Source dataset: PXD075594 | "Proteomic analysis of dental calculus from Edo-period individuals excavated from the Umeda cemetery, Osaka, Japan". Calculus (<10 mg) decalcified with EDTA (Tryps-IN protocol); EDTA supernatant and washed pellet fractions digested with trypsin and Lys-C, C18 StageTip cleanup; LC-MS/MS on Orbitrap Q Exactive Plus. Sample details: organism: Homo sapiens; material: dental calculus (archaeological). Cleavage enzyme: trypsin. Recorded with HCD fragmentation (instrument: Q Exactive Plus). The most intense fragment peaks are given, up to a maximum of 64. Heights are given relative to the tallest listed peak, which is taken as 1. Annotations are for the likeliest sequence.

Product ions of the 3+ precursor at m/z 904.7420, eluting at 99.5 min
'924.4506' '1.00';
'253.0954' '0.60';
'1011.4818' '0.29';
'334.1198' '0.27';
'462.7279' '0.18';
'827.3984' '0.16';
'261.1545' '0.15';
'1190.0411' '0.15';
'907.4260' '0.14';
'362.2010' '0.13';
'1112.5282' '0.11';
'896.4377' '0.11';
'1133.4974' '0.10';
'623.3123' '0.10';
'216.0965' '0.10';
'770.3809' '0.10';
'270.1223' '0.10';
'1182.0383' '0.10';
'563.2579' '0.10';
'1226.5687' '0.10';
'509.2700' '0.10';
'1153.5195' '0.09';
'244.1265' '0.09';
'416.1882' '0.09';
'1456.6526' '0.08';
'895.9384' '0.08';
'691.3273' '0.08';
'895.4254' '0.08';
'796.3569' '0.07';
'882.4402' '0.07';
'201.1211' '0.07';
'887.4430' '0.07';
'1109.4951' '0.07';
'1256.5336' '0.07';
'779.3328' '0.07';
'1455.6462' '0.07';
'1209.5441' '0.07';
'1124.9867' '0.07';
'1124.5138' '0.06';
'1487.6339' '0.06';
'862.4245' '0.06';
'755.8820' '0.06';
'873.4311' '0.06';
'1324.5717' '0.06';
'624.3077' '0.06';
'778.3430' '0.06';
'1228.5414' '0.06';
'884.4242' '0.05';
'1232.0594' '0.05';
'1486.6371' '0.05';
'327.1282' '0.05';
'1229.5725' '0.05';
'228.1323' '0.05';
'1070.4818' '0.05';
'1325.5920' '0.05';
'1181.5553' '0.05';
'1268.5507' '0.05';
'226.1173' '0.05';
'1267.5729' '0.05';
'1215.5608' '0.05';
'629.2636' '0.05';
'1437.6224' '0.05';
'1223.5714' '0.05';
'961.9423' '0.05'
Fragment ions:
216.0965 → internal NT
228.1323 → internal IN
244.1265 → y2-NH3
261.1545 → y2
270.1223 → b2-CH4SO
334.1198 → b2
362.2010 → y3
416.1882 → internal PGFN
462.7279 → y8++
509.2700 → y4
563.2579 → internal PGFNF
623.3123 → y5
770.3809 → y6
827.3984 → y7
907.4260 → y8-NH3
924.4506 → y8
961.9423 → y16++
1011.4818 → y9
1109.4951 → b8
1112.5282 → y10
1124.5138 → y19-H2O++
1124.9867 → y19-NH3++
1133.4974 → y19++
1190.0411 → y20++
1209.5441 → y11-NH3
1226.5687 → y11
1228.5414 → a9
1256.5336 → b9
1456.6526 → y13
1486.6371 → b11
1487.6339 → b11 13C
Possible peptides:
1. WM(ox)INNDRYFTENTSPGFNFTNK (very likely)
Modifications: oxidation on M2
Elemental formula: C121H170N32O38S
Mass error: -1.2 ppm